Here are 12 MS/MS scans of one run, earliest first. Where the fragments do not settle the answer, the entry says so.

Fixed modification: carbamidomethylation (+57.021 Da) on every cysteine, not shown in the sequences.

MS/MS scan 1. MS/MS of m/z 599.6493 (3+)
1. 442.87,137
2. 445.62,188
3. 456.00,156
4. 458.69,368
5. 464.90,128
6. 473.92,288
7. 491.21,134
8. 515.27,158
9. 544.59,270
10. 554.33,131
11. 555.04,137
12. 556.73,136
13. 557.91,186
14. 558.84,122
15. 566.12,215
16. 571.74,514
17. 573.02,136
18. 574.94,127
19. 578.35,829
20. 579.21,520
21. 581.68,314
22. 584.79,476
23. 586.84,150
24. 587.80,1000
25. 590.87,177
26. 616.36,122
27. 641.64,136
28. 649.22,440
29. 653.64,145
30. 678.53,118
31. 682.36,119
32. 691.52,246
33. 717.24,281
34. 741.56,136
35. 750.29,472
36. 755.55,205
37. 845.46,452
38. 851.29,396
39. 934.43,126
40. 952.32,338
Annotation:
* 491.21 = y5
* 578.35 = y6 +S
* 649.22 = y7 +A
* 750.29 = y8 +T
* 851.29 = y9 +T
* 952.32 = y10 +T
* 641.64 = y13(2+) +TTK
* 691.52 = y14(2+) +V
* 755.55 = y15(2+) +K
* 515.27 = b5
* 616.36 = b6 +T
* 717.24 = b7 +T
* 845.46 = b8 +K
* 473.92 = b9(2+) +T
* 574.94 = b11(2+) +TT
* 653.64 = b13(2+) +AS
* 464.90 = b9-18(2+)
Leading candidate: TGEKVTTKTTTASAS[Formyl]SAK, 0.40 or TGEKVTTKTTTASASS[Formyl]AK, 0.40

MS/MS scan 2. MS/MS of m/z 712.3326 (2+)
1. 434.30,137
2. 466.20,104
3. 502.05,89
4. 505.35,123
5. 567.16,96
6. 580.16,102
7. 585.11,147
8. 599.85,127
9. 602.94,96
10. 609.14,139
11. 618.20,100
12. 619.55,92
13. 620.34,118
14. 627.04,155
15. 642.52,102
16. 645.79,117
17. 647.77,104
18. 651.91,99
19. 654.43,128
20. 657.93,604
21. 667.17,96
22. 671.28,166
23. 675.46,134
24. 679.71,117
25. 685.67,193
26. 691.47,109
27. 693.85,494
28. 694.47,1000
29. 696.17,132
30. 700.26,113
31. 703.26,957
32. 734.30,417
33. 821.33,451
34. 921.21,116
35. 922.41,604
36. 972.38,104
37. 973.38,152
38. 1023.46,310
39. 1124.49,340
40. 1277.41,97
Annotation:
* 434.30 = y4
* 505.35 = y5 +A
* 620.34 = y6 +N[Deamidated]
* 734.30 = y7 +N
* 821.33 = y8 +S
* 922.41 = y9 +T
* 1023.46 = y10 +T
* 1124.49 = y11 +T
* 1277.41 = b13
* 972.38 = b10-18
* 973.38 = b10-17
* 703.26 = precursor-18(2+)
Leading candidate: VAETTTSNN[Deamidated]ATDAK, 0.65 or VAETTTSN[Deamidated]NATDAK, 0.35

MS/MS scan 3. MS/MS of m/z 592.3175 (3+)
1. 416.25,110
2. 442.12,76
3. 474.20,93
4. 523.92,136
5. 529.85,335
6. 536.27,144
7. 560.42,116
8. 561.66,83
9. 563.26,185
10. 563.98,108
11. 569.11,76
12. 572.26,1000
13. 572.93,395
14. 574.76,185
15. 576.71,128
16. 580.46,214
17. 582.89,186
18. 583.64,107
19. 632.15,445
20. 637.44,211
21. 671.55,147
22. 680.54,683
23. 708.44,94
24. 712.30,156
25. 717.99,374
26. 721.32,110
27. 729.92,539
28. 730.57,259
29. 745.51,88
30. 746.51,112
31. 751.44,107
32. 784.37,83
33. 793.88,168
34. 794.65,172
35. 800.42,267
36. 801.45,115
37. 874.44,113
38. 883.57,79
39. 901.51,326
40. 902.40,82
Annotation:
* 536.27 = y4
* 637.44 = y5 +T
* 800.42 = y6 +Y
* 901.51 = y7 +T
* 572.26 = y10(2+) +GGK
* 680.54 = y12(2+) +TN[Deamidated]
* 729.92 = y13(2+) +V
* 793.88 = y14(2+) +K
* 529.85 = y14(3+)
* 416.25 = b4
* 874.44 = b9
* 883.57 = y7-18
* 801.45 = y6+i
* 902.40 = y7+i
Leading candidate: STKVTN[Deamidated]GGKTYTFTLR, 0.95
Molecular formula: C78H127N21O26
Calculated mass: 1773.9261 Da
Bond coverage: 8 of 15

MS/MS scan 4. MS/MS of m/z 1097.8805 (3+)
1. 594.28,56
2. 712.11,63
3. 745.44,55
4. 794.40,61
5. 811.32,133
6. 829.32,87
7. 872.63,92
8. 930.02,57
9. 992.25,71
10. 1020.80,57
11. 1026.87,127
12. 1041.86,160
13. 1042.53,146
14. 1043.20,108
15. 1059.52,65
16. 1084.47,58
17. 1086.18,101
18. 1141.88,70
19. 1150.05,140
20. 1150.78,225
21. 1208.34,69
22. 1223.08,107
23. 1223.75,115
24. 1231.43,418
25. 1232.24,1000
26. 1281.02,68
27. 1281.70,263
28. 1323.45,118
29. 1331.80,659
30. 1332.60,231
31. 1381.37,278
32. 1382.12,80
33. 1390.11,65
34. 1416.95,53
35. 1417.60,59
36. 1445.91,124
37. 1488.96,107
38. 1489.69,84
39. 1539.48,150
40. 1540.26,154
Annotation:
* 745.44 = y7
* 1059.52 = y9 +WQ
* 594.28 = y10(2+) +Q
* 872.63 = y16(2+)
* 930.02 = y17(2+) +N[Deamidated]
* 1150.78 = y21(2+)
* 1232.24 = y22(2+) +Y
* 1281.70 = y23(2+) +V
* 1382.12 = y25(2+) +VT
* 1417.60 = y26(2+) +A
* 1445.91 = y27(2+) +G
* 1489.69 = y28(2+) +S
* 1026.87 = y29(3+) +T
* 829.32 = b9
* 1208.34 = b12 +YDT
* 1331.80 = b25(2+)
* 1223.08 = y22-18(2+)
* 811.32 = b9-18
* 794.40 = b16-18(2+)
* 1042.53 = y19(2+) or y9-17
Leading candidate: NVTSGAVTVYDTPQN[Deamidated]GQANSVQWQN[Deamidated]GKQVAK, 0.40 or NVTSGAVTVYDTPQNGQANSVQWQN[Deamidated]GKQVAK at M+1, 0.40

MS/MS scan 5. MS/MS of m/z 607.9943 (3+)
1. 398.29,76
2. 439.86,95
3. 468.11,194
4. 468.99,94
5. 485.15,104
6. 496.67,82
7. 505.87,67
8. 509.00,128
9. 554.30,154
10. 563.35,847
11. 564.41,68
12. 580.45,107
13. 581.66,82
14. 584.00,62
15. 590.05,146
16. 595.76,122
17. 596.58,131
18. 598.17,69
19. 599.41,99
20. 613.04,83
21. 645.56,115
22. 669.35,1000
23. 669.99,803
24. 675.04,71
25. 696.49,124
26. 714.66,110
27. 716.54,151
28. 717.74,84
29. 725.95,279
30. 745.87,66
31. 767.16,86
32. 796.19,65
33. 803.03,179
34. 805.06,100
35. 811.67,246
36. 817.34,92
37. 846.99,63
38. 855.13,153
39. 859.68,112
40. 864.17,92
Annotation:
* 645.56 = y6
* 505.87 = y10(2+)
* 563.35 = y11(2+) +N[Deamidated]
* 613.04 = y12(2+) +V
* 669.35 = y13(2+) +I
* 725.95 = y14(2+) +I
* 811.67 = y16(2+) +GN
* 855.13 = y17(2+) +S
* 485.15 = b5
* 598.17 = b6 +I
* 796.19 = b16(2+)
* 580.45 = b12-18(2+) or b6-18
Leading candidate: LSGNIIVN[Deamidated]GNGHSVNIGR, 0.85 or LSGNIIVNGN[Deamidated]GHSVNIGR, 0.05
Molecular formula: C76H128N26O26
Calculated mass: 1820.9493 Da
Bond coverage: 9 of 17

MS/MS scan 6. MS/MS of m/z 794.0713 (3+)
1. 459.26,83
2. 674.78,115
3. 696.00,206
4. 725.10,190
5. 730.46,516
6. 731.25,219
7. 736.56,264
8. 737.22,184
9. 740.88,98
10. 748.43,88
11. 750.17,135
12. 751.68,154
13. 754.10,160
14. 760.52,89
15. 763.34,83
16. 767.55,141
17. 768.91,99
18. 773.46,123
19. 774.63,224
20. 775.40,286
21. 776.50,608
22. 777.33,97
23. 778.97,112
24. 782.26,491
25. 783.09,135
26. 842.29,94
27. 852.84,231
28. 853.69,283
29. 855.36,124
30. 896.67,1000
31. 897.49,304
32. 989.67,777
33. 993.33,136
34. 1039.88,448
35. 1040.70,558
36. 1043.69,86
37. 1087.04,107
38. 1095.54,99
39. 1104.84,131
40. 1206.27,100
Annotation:
* 754.10 = y13(2+)
* 852.84 = y15(2+) +PT
* 896.67 = y16(2+) +S
* 989.67 = y17(2+) +W
* 1039.88 = y18(2+) +T
* 736.56 = y19(3+) +Q
* 748.43 = b13(2+)
* 853.69 = b15(2+) +PI
* 855.36 = b8-18
Leading candidate: TAQTWSPTGWHNQPITVNGKR at M+1, 0.60 or TAQ[Deamidated]TWSPTGWHNQPITVNGKR, 0.10 or TAQ[Deamidated]TWSPTGWHNQPLTVNGKR, 0.10 or TAQTWSPTGWHNQPITVN[Deamidated]GKR, 0.10

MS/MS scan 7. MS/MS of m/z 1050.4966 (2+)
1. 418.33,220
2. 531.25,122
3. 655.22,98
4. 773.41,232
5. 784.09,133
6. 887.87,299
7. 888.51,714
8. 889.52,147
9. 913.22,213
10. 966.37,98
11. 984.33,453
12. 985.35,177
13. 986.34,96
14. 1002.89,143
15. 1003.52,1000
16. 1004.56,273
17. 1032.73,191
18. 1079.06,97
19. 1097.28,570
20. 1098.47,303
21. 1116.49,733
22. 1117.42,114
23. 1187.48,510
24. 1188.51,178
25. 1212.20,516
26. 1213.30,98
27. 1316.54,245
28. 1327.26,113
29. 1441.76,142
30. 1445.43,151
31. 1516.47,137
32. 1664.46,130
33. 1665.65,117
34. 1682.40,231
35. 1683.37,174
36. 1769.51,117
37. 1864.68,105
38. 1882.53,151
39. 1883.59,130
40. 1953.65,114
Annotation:
* 418.33 = y4
* 531.25 = y5 +L
* 773.41 = y7 +NQ
* 888.51 = y8 +N[Deamidated]
* 1003.52 = y9 +D
* 1116.49 = y10 +L
* 1187.48 = y11 +A
* 1316.54 = y12 +E
* 1445.43 = y13 +E
* 1516.47 = y14 +A
* 655.22 = b5
* 784.09 = b6 +E
* 913.22 = b7 +E
* 984.33 = b8 +A
* 1097.28 = b9 +L
* 1212.20 = b10 +D
* 1327.26 = b11 +N[Deamidated]
* 1682.40 = b14 +NQL
* 1769.51 = b15 +S
* 1882.53 = b16 +L
* 1953.65 = b17 +A
* 966.37 = b8-18
* 1664.46 = b14-18
* 1864.68 = b16-18
* 889.52 = y8+i
* 985.35 = b8+i
* 1004.56 = y9+i
* 1098.47 = b9+i
* 1117.42 = y10+i
* 1188.51 = y11+i
* 1213.30 = b10+i
* 1683.37 = b14+i
* 1883.59 = b16+i
Leading candidate: YYQEAEEALDN[Deamidated]NQLSLAK, 0.90 or YYQEAEEALDNN[Deamidated]QLSLAK, 0.05
Molecular formula: C91H138N22O35
Calculated mass: 2098.9695 Da
Bond coverage: 13 of 17

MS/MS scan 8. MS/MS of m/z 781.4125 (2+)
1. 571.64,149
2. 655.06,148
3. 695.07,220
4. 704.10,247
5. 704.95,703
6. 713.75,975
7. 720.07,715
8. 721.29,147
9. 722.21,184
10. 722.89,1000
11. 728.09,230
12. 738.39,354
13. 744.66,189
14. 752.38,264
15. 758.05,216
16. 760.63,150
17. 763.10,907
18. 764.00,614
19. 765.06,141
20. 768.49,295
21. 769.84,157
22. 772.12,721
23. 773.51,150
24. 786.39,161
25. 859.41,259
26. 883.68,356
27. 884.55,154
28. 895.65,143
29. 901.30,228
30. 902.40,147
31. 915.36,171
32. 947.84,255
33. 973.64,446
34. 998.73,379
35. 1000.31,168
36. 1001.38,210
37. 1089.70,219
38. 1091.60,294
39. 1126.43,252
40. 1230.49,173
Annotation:
* 859.41 = y9
* 973.64 = b11
* 1230.49 = b14 +GSI
* 772.12 = precursor-18(2+)
Leading candidate: TLTGSAATGNVGSIDVV, 0.55

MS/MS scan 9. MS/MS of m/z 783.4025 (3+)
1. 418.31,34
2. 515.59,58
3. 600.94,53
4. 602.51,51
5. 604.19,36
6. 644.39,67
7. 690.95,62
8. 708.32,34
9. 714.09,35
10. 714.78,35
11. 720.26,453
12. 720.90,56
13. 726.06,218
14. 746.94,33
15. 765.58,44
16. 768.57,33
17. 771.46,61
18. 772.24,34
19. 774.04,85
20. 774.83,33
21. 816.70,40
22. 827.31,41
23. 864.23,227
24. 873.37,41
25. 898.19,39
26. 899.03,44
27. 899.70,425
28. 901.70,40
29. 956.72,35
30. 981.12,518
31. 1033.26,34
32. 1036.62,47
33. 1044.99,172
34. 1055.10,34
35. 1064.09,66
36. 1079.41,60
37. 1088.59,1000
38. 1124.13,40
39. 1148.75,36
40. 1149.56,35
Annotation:
* 418.31 = y4
* 602.51 = y6 +AI
* 600.94 = y12(2+)
* 644.39 = y13(2+) +S
* 726.06 = y14(2+) +Y
* 864.23 = y16(2+) +YL
* 899.70 = y17(2+) +A
* 981.12 = y18(2+) +Y
* 1044.99 = y19(2+) +Q
* 1088.59 = y20(2+) +S
* 1124.13 = y21(2+) +A
* 816.70 = b15(2+)
* 720.26 = y20-18(3+)
* 604.19 = b6-18
Leading candidate: TASQYAYLYSGIKNADAIVN[Deamidated]GK, 0.90
Molecular formula: C105H162N26O35
Calculated mass: 2347.1696 Da
Bond coverage: 12 of 21

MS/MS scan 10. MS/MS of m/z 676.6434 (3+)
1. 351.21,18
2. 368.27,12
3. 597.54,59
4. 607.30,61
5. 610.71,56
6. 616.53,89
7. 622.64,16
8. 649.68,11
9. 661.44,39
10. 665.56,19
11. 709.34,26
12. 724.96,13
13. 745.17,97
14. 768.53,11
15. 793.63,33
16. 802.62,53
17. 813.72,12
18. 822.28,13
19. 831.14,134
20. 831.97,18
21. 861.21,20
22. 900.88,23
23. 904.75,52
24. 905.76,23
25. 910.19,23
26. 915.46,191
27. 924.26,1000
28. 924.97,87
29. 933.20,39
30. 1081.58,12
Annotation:
* 861.21 = y14(2+)
* 904.75 = y15(2+) +S
* 933.20 = y16(2+) +G
* 709.34 = b12(2+)
* 745.17 = b13(2+) +A
* 802.62 = b14(2+) +N[Deamidated]
* 831.14 = b15(2+) +G
* 924.26 = b16(2+) +W
* 616.53 = b16(3+) or y16-18(3+)
Leading candidate: YGSWSNAKSHWLAN[Deamidated]GWY, 0.90 or YGSWSN[Deamidated]AKSHWLANGWY, 0.05
Molecular formula: C96H122N24O26
Calculated mass: 2026.8962 Da
Bond coverage: 8 of 16

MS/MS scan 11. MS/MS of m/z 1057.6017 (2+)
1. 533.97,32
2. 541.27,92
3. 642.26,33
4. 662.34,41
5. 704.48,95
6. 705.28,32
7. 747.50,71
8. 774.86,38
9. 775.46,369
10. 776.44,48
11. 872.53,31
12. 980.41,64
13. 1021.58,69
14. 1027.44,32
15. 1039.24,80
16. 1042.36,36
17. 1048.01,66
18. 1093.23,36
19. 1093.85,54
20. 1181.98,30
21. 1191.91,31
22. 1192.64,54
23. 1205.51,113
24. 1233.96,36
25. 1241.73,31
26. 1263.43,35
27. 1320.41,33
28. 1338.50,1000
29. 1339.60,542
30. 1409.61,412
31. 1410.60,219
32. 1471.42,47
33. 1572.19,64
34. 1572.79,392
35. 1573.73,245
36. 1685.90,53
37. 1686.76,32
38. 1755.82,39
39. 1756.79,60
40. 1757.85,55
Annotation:
* 642.26 = y6
* 1021.58 = y9 +YSE
* 1241.73 = y11 +GY
* 1338.50 = y12 +P
* 1409.61 = y13 +A
* 1572.79 = y14 +Y
* 1685.90 = y15 +I
* 1756.79 = y16 +A
* 541.27 = b5
* 704.48 = b6 +Y
* 775.46 = b7 +A
* 872.53 = b8 +P
* 747.50 = a7
* 1048.01 = precursor-18(2+)
* 705.28 = b6+i
* 776.44 = b7+i
* 1339.60 = y12+i
* 1410.60 = y13+i
* 1573.73 = y14+i
* 1686.76 = y15+i
* 1757.85 = y16+i
Leading candidate: KIDAIYAPGYYSEIGLIVK at M+1, 0.90
Molecular formula: C101H157N21O28
Calculated mass: 2112.1507 Da
Bond coverage: 8 of 18

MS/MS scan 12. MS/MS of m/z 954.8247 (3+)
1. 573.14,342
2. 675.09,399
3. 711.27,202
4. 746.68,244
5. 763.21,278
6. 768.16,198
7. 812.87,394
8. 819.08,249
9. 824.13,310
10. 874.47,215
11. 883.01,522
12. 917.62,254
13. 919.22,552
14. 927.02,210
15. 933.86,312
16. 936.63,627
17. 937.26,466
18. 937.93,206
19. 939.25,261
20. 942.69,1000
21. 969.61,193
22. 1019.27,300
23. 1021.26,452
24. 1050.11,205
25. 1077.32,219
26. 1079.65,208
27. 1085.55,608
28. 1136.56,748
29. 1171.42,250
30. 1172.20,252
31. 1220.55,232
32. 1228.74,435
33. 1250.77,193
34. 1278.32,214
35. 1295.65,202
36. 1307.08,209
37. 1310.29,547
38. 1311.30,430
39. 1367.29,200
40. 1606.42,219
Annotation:
* 1136.56 = y12
* 711.27 = y15(2+) +AIT
* 883.01 = y19(2+)
* 1021.26 = y21(2+) +IY
* 1085.55 = y22(2+) +E
* 1171.42 = y24(2+) +AT
* 1367.29 = y27(2+) +LYN[Deamidated]
* 812.87 = b15(2+)
* 1077.32 = b21(2+)
* 1079.65 = b9-18
Leading candidate: QLYN[Deamidated]ATEIYSANAAITALGDAVAGTPHK at M+1, 0.45 or Q[Deamidated]LYNATEIYSANAAITALGDAVAGTPHK at M+1, 0.25 or QLYNATEIYSANAAITALGDAVAGTPHK at M+2, 0.20

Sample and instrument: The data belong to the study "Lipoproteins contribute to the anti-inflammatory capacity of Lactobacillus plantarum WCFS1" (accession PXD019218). Sample species: Lactiplantibacillus plantarum WCFS1. Lactobacillus plantarum WCFS1 wild type and its lgt (prolipoprotein diacylglyceryl transferase) deletion mutant were compared by proteomics of culture supernatant proteins. The aim was to see how loss of lipoprotein acylation changes the secreted proteins, including release of lipoproteins. Conditions of this sample: strain: WCFS1; material: culture supernatant proteins; medium: chemically defined medium; extract: TCA precipitation, SDS-PAGE gel slices; genotype: lgt deletion mutant; fraction: gel slice 5. Enzyme used for proteolysis: trypsin. Tandem mass spectra were obtained on LTQ Orbitrap by means of CID fragmentation. The fragment scans are low resolution (about ±0.5 m/z).